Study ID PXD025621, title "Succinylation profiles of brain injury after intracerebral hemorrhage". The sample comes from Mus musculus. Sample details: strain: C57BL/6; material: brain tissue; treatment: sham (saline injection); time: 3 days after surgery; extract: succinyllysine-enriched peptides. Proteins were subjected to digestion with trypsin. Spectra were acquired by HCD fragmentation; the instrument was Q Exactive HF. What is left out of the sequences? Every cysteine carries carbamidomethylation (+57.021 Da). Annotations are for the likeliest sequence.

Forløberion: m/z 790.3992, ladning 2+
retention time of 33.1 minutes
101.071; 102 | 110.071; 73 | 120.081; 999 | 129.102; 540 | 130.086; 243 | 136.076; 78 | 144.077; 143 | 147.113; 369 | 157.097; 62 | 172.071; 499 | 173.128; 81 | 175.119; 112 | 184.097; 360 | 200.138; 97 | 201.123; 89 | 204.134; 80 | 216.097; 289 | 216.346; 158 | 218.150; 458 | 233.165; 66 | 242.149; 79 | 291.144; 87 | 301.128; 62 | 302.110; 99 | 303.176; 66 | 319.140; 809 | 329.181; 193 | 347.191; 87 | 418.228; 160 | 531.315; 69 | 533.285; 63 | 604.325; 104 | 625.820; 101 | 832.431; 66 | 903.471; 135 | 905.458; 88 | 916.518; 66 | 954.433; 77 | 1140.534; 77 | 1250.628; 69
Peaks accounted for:
m/z 175.119: y1 +R
m/z 303.176: y2 +Q
m/z 533.285: y4 +MV
m/z 604.325: y5 +A
m/z 832.431: y6 +K(succ)
m/z 903.471: y7 +A
m/z 216.097: b2 +TN
m/z 101.071: Imm-Q
m/z 120.081: Imm-F
Matches: {"TNFNSLAK(succ)AMVQR": "very strong"}
Mods: succinylation on K8
Molecular formula: C67H110N20O22S
Calculated monoisotopic mass: 1578.7824 Da
Mass error: +0.9 ppm
Matched intensity: 26%
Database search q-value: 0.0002
Organism: Mus musculus
Measured neutral mass: 1578.784 Da
Residues the ladder does not order: T1-N2, F3-L6, M10-V11